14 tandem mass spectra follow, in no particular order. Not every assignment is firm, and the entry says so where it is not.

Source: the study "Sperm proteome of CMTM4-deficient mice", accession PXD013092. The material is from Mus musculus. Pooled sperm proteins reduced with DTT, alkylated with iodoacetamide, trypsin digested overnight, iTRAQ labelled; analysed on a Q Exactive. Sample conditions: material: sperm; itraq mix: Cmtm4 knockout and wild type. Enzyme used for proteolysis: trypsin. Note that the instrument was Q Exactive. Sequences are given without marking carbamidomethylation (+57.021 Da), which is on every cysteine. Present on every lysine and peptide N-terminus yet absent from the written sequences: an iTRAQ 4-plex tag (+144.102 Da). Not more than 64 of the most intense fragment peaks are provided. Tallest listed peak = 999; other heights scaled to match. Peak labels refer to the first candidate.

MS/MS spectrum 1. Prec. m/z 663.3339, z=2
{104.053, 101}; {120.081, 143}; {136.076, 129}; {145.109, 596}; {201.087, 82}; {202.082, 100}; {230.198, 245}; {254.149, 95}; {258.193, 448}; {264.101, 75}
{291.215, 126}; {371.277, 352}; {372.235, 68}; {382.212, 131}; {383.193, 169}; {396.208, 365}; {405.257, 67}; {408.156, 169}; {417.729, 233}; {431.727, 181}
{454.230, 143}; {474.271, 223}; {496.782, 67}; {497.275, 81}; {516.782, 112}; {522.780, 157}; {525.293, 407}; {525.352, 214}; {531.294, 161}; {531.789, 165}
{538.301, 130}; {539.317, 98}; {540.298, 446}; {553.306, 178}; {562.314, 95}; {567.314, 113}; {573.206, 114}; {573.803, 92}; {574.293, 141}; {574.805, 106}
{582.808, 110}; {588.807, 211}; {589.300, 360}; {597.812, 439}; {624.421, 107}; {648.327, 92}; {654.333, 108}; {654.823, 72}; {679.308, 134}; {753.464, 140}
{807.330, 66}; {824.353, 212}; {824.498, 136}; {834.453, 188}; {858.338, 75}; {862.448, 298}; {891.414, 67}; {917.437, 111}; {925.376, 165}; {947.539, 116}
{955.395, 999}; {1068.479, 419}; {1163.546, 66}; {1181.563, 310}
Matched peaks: none
What it could be: no reliable match

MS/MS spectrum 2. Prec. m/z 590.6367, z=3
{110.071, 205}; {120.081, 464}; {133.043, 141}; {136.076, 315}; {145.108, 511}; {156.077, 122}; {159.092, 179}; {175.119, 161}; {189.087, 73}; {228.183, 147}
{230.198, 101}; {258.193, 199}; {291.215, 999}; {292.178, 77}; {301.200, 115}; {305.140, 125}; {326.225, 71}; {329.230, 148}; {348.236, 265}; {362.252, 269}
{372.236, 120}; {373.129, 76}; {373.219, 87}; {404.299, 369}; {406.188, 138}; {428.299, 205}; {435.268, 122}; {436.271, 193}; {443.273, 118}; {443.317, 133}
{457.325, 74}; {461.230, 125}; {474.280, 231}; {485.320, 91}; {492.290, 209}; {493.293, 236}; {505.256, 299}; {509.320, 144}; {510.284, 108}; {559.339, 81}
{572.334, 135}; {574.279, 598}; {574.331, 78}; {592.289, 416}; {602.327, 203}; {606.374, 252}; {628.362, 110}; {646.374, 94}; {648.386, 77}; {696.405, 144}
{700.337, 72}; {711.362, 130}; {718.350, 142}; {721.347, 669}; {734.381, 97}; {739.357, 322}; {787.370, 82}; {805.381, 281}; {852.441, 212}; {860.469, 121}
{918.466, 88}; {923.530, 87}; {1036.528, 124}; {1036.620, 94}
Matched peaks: 291.22: y1, 721.35: b5-H2O, 574.28: b4-H2O, 145.11: whole tag, 120.08: imm. F, 592.29: b4, 739.36: b5, 505.26: b3, 805.38: y7, 348.24: y2, 474.28: y4-H2O, 852.44: b6, 492.29: y4, 718.35: y6, 133.04: imm. C(cam), 406.19: b2, 711.36: a5, 305.14: b1, 435.27: y3, 918.47: y8, 787.37: y7-H2O, 700.34: y6-H2O
What it could be:
  CTVSFLLSED[Dehydrated]GSGK, probability 60%
  CTVSFLLSE[Dehydrated]DGSGK, probability 25%
  another sequence or form, probability 15%
Same sequence; the site is what is uncertain.
Species: Mus musculus

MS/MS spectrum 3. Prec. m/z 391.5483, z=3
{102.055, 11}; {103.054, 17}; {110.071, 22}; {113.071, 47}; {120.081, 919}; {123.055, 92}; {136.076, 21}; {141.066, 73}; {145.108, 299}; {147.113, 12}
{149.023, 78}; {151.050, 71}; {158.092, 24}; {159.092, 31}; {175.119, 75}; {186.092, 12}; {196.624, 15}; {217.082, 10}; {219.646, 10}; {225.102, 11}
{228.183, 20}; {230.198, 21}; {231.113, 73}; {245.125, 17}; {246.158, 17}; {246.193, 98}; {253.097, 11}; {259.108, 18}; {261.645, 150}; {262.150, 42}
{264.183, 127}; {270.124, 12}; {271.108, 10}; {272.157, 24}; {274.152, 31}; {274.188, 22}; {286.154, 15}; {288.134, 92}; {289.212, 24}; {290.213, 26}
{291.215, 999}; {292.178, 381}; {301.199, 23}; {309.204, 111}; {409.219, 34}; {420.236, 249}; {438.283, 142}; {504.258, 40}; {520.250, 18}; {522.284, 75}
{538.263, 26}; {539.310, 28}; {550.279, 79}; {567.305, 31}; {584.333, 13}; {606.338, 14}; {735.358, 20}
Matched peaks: 291.22: y1, 120.08: imm. F, 292.18: b1, 145.11: whole tag, 420.24: b2, 438.28: y2, 264.18: a1, 550.28: b3-NH3, 567.31: b3, 539.31: a3, 274.19: y1-NH3, 735.36: b5, 606.34: y4, 219.65: y2^2
What it could be:
  FQFN[Ammonia-loss]AFK, probability 45%
  another sequence or form, probability 55%

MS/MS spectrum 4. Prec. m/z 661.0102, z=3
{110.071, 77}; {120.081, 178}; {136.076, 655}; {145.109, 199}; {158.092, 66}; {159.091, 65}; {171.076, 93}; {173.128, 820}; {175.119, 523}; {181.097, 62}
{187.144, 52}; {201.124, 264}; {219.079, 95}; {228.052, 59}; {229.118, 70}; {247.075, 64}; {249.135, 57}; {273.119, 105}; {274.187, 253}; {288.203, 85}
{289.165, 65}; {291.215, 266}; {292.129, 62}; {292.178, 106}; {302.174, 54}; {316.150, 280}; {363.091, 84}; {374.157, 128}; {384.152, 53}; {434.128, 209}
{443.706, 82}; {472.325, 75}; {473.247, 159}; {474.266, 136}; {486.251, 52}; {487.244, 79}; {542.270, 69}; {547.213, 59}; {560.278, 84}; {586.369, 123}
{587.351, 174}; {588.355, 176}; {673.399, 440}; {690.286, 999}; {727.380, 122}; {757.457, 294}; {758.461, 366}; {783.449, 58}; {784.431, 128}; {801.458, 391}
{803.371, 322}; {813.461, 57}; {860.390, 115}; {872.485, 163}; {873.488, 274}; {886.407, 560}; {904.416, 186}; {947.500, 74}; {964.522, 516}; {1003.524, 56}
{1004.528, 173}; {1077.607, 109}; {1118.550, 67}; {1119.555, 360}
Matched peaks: 690.29: b5, 136.08: imm. Y, 886.41: b7-H2O, 175.12: y1, 964.52: y8, 673.40: y6, 801.46: y7, 803.37: b6, 201.12: internal DL-CO, 145.11: whole tag, 904.42: b7, 120.08: imm. F, 784.43: y7-NH3, 586.37: y5, 1077.61: y9, 292.18: b1, 273.12: internal SNA, 288.20: y2, 472.33: y4, 947.50: y8-NH3, 229.12: internal DL, 158.09: y1-NH3, 292.13: internal YQ, 783.45: y7-H2O
What it could be:
  FED[Dehydrated]GDLTLYQSNAILR, probability 35%
  FEDGD[Dehydrated]LTLYQSNAILR, probability 35%
  FE[Dehydrated]DGDLTLYQSNAILR, probability 15%
Same sequence; the site is what is uncertain.

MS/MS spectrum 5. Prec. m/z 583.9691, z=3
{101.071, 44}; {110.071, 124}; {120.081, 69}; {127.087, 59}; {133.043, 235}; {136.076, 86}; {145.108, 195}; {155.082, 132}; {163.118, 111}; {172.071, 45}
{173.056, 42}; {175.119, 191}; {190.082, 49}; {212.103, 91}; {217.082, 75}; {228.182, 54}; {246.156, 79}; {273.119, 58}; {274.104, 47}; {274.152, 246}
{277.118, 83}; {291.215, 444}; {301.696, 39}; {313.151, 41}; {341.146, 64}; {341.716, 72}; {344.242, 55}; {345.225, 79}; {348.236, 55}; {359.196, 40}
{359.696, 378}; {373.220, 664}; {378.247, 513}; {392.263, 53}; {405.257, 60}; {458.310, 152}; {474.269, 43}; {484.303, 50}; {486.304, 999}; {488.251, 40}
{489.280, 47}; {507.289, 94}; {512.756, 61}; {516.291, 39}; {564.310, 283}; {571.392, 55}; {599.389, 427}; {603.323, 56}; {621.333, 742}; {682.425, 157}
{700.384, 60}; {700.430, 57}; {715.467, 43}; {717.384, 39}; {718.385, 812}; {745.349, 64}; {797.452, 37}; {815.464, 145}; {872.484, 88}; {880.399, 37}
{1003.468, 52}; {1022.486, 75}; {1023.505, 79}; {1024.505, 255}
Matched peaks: 486.30: b3, 718.39: y6, 621.33: y5, 373.22: b2, 378.25: y2, 291.22: y1, 599.39: b4, 359.70: y6^2, 564.31: y4, 274.15: b1, 133.04: imm. C(cam), 145.11: whole tag, 682.43: b5-H2O, 458.31: a3, 815.46: b6, 155.08: internal PG, 507.29: y3, 212.10: internal PGG, 872.48: b7, 246.16: a1, 345.23: a2, 217.08: internal TN[Deamidated], 341.15: internal PGGE, 127.09: internal PG-CO, 700.43: b5, 603.32: y5-H2O, 571.39: a4, 274.10: internal TN[Deamidated]G, 489.28: y3-H2O, 173.06: internal N[Deamidated]G, 797.45: b6-H2O
What it could be:
  EVILTN[Deamidated]GCPGGESK, probability 90%
Modifications: deamidation on N6; Explained intensity: 77%; Species: Mus musculus

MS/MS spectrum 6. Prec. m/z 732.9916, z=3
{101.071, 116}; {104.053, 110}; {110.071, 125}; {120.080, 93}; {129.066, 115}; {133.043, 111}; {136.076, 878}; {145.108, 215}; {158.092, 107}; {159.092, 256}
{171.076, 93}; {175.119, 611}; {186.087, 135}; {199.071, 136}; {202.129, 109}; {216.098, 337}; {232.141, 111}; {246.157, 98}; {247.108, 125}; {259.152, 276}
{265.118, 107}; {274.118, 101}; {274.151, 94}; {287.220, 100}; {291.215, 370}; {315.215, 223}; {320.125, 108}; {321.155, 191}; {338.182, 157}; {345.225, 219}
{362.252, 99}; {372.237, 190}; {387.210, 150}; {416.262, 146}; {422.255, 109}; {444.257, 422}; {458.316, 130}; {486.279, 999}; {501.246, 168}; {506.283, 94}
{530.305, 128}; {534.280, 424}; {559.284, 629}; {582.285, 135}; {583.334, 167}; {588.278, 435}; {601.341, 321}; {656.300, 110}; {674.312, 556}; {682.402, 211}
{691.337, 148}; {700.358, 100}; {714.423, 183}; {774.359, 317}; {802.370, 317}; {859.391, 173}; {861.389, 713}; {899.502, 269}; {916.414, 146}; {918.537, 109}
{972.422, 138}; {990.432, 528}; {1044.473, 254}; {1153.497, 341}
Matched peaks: 136.08: imm. Y, 861.39: y6, 559.28: b4, 175.12: y1, 674.31: b5, 990.43: y7, 588.28: y4, 444.26: b3, 1153.50: y8, 774.36: y5, 802.37: b6, 159.09: imm. W, 1044.47: b9, 315.22: b2, 145.11: whole tag, 321.16: y2-NH3, 859.39: b7, 501.25: y3, 338.18: y2, 416.26: a3, 916.41: b8, 972.42: y7-H2O, 186.09: internal QG, 101.07: imm. Q, 656.30: b5-H2O, 202.13: b1, 158.09: y1-NH3, 274.12: internal SW, 287.22: a2
What it could be:
  GLEDN[Deamidated]QGGQYESWSYYR, probability 99%
Modifications: deamidation on N5; Explained intensity: 57%; Species: Mus musculus

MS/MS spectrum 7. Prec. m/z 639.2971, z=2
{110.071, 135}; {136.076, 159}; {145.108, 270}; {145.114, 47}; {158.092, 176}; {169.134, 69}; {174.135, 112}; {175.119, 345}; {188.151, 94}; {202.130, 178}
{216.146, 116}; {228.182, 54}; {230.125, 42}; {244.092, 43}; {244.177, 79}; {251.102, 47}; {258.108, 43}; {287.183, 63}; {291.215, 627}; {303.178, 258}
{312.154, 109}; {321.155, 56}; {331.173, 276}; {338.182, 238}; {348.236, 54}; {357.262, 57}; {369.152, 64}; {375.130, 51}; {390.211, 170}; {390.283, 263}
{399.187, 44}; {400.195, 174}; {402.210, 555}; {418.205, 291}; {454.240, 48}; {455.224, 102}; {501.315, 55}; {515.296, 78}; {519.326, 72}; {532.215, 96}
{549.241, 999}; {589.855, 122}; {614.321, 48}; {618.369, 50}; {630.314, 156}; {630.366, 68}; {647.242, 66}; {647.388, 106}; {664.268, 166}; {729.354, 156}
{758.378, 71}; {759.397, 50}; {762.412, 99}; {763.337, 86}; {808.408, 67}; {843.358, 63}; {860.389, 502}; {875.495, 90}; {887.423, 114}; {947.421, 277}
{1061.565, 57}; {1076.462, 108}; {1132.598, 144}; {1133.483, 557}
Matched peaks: 549.24: y5, 860.39: y8, 175.12: y1, 418.21: b3, 947.42: y9, 331.17: b2, 145.11: whole tag, 303.18: a2, 202.13: b1, 158.09: y1-NH3, 400.20: b3-H2O, 390.21: a3, 664.27: y6, 136.08: imm. Y, 729.35: b6, 174.14: a1, 312.15: internal PVD, 1076.46: y10, 532.22: y5-NH3, 763.34: y7, 647.24: y6-NH3, 369.15: y4-NH3, 843.36: y8-NH3, 375.13: internal YD[Dehydrated]GG, 614.32: b5, 399.19: internal SPVD
What it could be:
  GESPVDYD[Dehydrated]GGR, probability 85%
  another sequence or form, probability 15%
Modifications: dehydration on D8; Explained intensity: 52%; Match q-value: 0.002; Species: Mus musculus

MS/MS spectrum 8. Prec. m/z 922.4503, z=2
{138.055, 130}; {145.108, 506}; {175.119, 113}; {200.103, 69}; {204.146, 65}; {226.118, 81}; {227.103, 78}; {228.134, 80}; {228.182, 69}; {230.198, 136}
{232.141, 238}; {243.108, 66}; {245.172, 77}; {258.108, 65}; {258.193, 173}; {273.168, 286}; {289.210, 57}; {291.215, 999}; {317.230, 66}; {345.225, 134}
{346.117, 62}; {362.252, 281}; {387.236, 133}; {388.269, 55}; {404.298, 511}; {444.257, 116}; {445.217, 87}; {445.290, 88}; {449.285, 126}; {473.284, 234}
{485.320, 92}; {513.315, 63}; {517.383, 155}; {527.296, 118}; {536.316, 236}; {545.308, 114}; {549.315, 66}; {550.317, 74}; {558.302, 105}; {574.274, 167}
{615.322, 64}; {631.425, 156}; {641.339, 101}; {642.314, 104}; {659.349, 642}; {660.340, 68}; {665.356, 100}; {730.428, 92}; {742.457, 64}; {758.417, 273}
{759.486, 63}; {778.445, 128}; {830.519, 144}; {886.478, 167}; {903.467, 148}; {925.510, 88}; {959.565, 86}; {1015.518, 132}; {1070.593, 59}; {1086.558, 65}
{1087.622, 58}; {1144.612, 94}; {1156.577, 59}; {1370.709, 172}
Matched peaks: 291.22: y1, 145.11: whole tag, 273.17: b1, 362.25: y2, 536.32: y4, 574.27: b3, 345.23: y2-NH3, 778.45: y6, 449.29: y3, 665.36: y5, 925.51: y7, 245.17: a1, 346.12: internal NCA, 1156.58: y9
What it could be:
  QWN[Deamidated]NCAFLESSAK, probability 95%
Modifications: deamidation on N3; Explained intensity: 34%; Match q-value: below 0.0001; Species: Mus musculus

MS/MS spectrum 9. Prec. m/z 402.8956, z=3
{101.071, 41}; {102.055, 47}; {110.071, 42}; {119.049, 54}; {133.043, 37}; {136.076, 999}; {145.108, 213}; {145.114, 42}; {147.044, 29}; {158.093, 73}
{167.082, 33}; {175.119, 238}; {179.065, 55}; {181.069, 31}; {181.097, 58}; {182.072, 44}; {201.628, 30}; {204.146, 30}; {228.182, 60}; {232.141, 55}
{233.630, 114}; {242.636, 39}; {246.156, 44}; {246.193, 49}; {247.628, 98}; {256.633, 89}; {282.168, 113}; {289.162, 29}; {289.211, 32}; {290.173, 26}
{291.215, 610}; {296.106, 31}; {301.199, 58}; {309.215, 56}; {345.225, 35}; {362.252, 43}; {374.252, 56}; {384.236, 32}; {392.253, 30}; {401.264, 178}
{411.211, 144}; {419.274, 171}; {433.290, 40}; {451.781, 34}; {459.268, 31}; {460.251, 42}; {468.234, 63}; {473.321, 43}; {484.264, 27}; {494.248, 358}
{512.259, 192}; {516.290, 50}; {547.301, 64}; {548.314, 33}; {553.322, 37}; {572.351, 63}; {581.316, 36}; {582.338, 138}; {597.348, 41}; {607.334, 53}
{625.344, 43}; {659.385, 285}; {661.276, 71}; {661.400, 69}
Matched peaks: 136.08: imm. Y, 291.22: y1, 494.25: b3-H2O, 145.11: whole tag, 512.26: b3, 401.26: y2-H2O, 419.27: y2, 411.21: b2, 582.34: y3, 282.17: b1, 247.63: b3-H2O^2, 256.63: b3^2, 607.33: b4-H2O, 102.06: imm. E, 625.34: b4, 110.07: imm. H, 101.07: imm. Q, 597.35: a4, 201.63: y2-NH3^2, 484.26: a3
What it could be:
  HETLYQK, probability 99%
Modifications: only the fixed ones; Explained intensity: 59%; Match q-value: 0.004

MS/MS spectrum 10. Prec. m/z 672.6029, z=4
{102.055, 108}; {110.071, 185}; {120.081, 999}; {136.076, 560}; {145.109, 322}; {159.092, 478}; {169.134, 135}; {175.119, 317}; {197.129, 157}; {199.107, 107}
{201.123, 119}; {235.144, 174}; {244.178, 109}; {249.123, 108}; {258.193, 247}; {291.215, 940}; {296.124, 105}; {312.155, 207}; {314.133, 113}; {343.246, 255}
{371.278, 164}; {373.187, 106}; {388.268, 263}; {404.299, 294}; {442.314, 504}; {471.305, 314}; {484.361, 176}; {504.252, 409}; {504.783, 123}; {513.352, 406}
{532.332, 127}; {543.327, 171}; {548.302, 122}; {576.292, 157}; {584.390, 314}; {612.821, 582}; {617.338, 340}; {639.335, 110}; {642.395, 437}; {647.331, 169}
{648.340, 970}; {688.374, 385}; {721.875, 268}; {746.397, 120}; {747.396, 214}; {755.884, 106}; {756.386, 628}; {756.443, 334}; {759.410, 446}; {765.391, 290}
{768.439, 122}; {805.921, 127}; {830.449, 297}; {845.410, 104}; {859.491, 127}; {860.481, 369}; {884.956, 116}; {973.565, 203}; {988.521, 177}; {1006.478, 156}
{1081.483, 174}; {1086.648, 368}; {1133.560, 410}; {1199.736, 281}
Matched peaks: 120.08: imm. F, 648.34: b9^2, 756.39: b11-H2O^2, 612.82: b8^2, 759.41: y7, 504.25: y4, 688.37: y6, 617.34: y5, 145.11: whole tag, 175.12: y1, 830.45: y8, 765.39: b11^2, 721.88: b10^2, 988.52: y10, 532.33: b2, 805.92: b12-H2O^2, 504.78: b6^2, 548.30: b7^2, 884.96: b14-H2O^2, 639.34: b9-H2O^2, 102.06: imm. E
What it could be:
  KN[Deamidated]FESLSEAFSVASAAAALSQNR, probability 98%
Modifications: deamidation on N2; Explained intensity: 41%; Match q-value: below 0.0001; Species: Mus musculus

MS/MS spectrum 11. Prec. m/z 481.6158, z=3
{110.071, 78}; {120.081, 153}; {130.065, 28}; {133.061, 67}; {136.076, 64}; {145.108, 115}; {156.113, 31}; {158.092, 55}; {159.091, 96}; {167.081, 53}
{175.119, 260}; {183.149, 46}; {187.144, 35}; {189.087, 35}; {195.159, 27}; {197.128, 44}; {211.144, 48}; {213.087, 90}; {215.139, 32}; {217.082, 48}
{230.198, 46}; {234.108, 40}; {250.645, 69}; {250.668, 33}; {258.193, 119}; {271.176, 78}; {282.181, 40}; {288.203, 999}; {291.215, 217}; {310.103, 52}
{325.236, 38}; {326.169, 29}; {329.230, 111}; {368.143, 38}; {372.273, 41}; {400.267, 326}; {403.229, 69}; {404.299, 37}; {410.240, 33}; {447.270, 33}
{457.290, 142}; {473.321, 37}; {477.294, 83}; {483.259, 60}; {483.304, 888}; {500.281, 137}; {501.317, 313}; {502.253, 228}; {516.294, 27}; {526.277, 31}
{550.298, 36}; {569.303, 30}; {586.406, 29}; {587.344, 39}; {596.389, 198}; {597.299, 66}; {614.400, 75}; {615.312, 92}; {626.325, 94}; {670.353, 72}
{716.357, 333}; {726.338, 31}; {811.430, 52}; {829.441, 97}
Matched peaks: 288.20: y2, 483.30: b4-H2O, 716.36: y6, 400.27: b3, 501.32: b4, 175.12: y1, 596.39: b5-H2O, 500.28: y4, 258.19: b1, 145.11: whole tag, 329.23: b2, 829.44: y7, 615.31: y5, 213.09: internal S[Formyl]P, 271.18: y2-NH3, 614.40: b5, 250.65: y4^2, 403.23: y3, 597.30: y5-H2O, 483.26: y4-NH3, 158.09: y1-NH3, 811.43: y7-H2O, 217.08: internal TS[Formyl], 230.20: a1, 197.13: internal TI-H2O, 372.27: a3, 473.32: a4, 187.14: internal TI-CO, 189.09: internal TS[Formyl]-CO, 215.14: internal TI, 326.17: internal PDL, 586.41: a5
What it could be:
  IAATILTS[Formyl]PDLR, probability 90%
Modifications: formylation on S8; Explained intensity: 71%; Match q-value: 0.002; Species: Mus musculus

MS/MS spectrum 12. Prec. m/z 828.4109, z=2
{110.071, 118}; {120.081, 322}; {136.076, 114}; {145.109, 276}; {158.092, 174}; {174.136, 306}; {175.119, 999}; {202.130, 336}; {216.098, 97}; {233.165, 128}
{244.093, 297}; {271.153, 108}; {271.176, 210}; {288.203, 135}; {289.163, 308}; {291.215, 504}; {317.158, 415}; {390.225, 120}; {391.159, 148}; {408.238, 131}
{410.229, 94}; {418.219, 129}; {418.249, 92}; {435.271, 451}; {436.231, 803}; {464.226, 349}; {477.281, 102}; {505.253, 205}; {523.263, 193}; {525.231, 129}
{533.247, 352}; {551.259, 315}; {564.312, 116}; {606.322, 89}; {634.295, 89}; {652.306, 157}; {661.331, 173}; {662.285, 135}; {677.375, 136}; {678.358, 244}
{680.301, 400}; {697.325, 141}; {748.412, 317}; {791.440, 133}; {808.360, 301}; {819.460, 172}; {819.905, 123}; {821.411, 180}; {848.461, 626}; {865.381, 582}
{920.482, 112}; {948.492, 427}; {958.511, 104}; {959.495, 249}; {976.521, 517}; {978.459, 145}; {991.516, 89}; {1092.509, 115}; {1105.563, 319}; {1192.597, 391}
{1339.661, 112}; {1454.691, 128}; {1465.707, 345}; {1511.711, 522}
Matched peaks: 175.12: y1, 436.23: a3, 848.46: y7, 865.38: b7, 976.52: y8, 435.27: y3, 317.16: b2, 680.30: b5, 1192.60: y10, 533.25: b4-H2O, 464.23: b3, 202.13: b1, 120.08: imm. F, 1105.56: y9, 551.26: b4, 289.16: a2, 174.14: a1, 808.36: b6, 244.09: internal NE, 145.11: whole tag, 959.50: y8-NH3, 678.36: y5, 271.18: y2-NH3, 523.26: a4, 158.09: y1-NH3, 661.33: y5-NH3, 652.31: a5, 391.16: internal NEF, 978.46: b8, 288.20: y2, 662.29: b5-H2O, 791.44: y6, 1454.69: y12, 819.91: parent-NH3^2, 564.31: y4, 1092.51: b9, 1339.66: y11, 958.51: y8-H2O, 216.10: internal NE-CO, 418.25: y3-NH3
What it could be:
  GS[Formyl]FSEQGINEFLR, probability 85%
  another sequence or form, probability 15%
Modifications: formylation on S2; Explained intensity: 72%; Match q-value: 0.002; Species: Mus musculus

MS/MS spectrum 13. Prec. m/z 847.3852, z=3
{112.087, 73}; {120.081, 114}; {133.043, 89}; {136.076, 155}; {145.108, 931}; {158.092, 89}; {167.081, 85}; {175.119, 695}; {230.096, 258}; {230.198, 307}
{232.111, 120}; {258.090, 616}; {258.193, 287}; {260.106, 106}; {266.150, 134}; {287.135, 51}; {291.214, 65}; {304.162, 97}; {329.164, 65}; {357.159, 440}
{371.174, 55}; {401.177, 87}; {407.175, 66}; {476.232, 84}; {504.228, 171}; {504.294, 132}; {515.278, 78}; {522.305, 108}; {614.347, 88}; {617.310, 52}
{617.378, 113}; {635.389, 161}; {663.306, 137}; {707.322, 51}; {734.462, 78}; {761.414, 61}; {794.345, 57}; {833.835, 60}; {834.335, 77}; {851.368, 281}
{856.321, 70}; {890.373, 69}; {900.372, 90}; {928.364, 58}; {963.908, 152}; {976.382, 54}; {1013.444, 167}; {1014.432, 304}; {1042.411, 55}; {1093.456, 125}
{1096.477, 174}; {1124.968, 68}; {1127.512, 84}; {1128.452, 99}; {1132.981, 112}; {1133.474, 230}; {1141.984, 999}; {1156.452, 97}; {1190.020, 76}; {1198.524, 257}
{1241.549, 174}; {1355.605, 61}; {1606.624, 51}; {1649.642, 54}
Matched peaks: 1141.98: y19^2, 145.11: whole tag, 175.12: y1, 258.09: internal PC, 357.16: internal PCV, 230.20: a1, 1014.43: y9, 258.19: b1, 851.37: y8, 230.10: internal PC-CO, 1133.47: y19-NH3^2, 1241.55: y11, 504.23: internal PCVF, 1013.44: y17^2, 136.08: imm. Y, 963.91: y16^2, 663.31: y6, 1093.46: y18^2, 232.11: internal CV-CO, 120.08: imm. F, 1132.98: y19-H2O^2, 260.11: internal CV, 304.16: y2, 133.04: imm. C(cam), 158.09: y1-NH3, 614.35: b4, 401.18: y3-NH3, 1127.51: y10, 515.28: b3, 834.34: y8-NH3, 112.09: imm. R-NH3, 890.37: y15^2, 407.18: internal CVF, 761.41: b5, 1355.61: y12, 833.84: y14^2, 794.35: y7, 1649.64: y14-NH3, 617.31: internal PCVFI, 287.14: y2-NH3
What it could be:
  LPCVFICENNLYGMGTSNER with a sodium ion in place of a proton (+21.982 Da) (unlocalised), probability 90%
Species: Mus musculus

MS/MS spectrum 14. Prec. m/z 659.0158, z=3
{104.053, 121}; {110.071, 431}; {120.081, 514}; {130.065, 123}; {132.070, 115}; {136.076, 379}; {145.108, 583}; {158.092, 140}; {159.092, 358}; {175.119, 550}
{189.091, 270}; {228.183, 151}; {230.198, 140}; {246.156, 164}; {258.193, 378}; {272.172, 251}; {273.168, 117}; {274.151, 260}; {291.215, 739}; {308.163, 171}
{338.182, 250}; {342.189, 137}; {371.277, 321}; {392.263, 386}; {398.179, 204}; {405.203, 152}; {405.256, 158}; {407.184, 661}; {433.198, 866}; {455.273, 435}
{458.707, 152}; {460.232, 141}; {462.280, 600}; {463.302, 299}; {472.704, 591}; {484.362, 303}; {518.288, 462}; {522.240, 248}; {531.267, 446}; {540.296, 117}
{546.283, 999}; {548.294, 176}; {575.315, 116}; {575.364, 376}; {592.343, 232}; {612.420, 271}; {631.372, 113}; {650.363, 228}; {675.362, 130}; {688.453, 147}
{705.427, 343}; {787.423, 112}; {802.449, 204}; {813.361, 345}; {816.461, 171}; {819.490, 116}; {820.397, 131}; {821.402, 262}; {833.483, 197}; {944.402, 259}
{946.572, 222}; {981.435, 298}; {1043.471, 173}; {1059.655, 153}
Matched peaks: 291.22: y1, 407.18: b6^2, 462.28: y3, 472.70: b7^2, 145.11: whole tag, 110.07: imm. H, 575.36: y4, 813.36: b6, 944.40: b7, 522.24: b8^2, 398.18: b6-H2O^2, 1043.47: b8, 405.26: y2, 688.45: y5, 104.05: imm. M, 273.17: b1, 819.49: y6
What it could be:
  QHSNSN[Deamidated]MVIMLIGNK, probability 55%
  QHSN[Deamidated]SNMVIMLIGNK, probability 40%
Same sequence; the site is what is uncertain.
Species: Mus musculus